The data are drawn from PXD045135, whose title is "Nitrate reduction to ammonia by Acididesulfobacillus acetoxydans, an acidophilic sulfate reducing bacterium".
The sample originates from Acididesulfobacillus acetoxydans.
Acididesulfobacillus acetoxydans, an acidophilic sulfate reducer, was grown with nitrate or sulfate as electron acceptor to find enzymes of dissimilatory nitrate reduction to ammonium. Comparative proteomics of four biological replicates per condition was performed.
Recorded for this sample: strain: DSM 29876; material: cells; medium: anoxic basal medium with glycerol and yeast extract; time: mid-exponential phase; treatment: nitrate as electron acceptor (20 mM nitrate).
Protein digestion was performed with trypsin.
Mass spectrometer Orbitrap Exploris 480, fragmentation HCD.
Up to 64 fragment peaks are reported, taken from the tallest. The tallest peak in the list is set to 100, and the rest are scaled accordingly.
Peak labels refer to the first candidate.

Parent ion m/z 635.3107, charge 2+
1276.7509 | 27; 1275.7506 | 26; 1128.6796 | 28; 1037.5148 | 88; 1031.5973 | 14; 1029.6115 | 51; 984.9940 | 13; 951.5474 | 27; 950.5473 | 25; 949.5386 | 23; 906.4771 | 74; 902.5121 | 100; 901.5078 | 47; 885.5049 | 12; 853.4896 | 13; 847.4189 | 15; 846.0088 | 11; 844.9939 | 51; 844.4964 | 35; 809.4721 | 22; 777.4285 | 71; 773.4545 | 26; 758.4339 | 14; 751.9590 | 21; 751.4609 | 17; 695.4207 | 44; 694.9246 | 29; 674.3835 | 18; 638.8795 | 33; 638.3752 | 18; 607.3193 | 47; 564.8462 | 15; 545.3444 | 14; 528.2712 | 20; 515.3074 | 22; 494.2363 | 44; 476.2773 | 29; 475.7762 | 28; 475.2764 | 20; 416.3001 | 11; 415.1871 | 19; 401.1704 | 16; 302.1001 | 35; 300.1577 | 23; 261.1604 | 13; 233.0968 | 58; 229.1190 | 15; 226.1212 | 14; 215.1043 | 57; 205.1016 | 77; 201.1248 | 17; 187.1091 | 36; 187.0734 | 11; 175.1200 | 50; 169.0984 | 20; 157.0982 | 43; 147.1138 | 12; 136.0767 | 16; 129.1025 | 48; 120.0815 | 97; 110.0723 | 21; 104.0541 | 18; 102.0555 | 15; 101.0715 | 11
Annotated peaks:
175.1200	y1 +R
494.2363	y4 +GFD
607.3193	y5 +I
777.4285	y7 +GL
906.4771	y8 +E
1037.5148	y9 +M
233.0968	b2 +TM
205.1016	a2
300.1577	int EGL
102.0555	imm. E
104.0541	imm. M
120.0815	imm. F
First choice: TMMEGLIGFDR - 90%
Molecular formula: C54H88N14O17S2; Precursor error: +13.8 ppm; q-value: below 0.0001; From protein: Glutathione-binding protein GsiB (DEACI_1382, A0A8S0WN53); Organism: Acididesulfobacillus acetoxydans; Neutral mass: 1268.607 Da
Looks chimeric with: VDADILFVKQVEEKIR, charge 3, m/z 634.69; its peaks: b2 215.1043, b4 401.1704, y3 416.3001, y4 545.3444, y5 674.3835, y6 773.4545, y8 1029.6115, y9 1128.6796, y10 1275.7506